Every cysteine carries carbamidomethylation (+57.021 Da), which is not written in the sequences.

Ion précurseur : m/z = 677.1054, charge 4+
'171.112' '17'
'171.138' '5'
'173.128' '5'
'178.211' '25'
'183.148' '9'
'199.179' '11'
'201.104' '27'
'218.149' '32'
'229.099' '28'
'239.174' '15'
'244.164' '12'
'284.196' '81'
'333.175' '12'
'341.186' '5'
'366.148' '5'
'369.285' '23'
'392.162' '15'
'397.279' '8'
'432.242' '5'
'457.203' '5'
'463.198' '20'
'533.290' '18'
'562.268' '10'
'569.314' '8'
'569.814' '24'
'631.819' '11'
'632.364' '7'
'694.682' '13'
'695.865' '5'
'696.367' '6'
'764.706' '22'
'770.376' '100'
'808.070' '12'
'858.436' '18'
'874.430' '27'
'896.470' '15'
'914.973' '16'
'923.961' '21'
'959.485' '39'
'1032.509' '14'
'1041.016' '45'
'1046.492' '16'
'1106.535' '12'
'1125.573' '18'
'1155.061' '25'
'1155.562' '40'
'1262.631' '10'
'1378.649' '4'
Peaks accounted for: 218.149 y2 +AK, 333.175 y3 +D, 432.242 y4 +V, 533.290 y5 +T, 632.364 y6 +V, 896.470 y8 +YT, 1125.573 y11 +GTA, 1262.631 y12 +H, 631.819 y12^2, 695.865 y13^2 +K, 874.430 y16^2 +NQD, 923.961 y17^2 +V, 959.485 y18^2 +A, 1041.016 y19^2 +Y, 1106.535 y20^2 +M, 1155.061 y21^2 +P, 770.376 y21^3, 808.070 y22^3 +L, 171.112 b2 +LG, 284.196 b3 +L, 397.279 b4 +L, 1032.509 y19-NH3^2, 369.285 a4, 201.104 internal-PM-CO, 229.099 internal-PM, 366.148 internal-MYA, 392.162 internal-PMY, 457.203 internal-VNQD, 463.198 internal-PMYA, 562.268 internal-PMYAV, 696.367 y13^2+i, 1155.562 y21^2+i
Peptide: LGLLPMYAVNQDKHGTAYTVTVDAK (99%)
Modifications: none | Molecular formula: C121H193N31O37S | Theoretical neutral mass: 2704.3894 Da | Error: +1.1 ppm | Matched intensity: 77% | Bond coverage: 17 of 24 | From protein: Riboflavin biosynthesis protein RibBA (ribAB, I7GAE8) | Species: Mycolicibacterium smegmatis | Residues the ladder does not order: L1-G2, N10-D12, G15-A17, Y18-T19, A24-K25

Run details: The sample under study is from Mycolicibacterium smegmatis. The sample: material: cells; genotype: ApeB-FLAG; treatment: anhydrotetracycline induction; dose: 10 ng/mL anhydrotetracycline; time: stationary phase (24 h); medium: Middlebrook 7H9 with 0.2% glycerol and 0.05% Tween 80; extract: anti-FLAG immunoprecipitation eluate. The proteins had been digested by trypsin. The peptide ions were fragmented by HCD; the mass spectrometer was Orbitrap Fusion Lumos.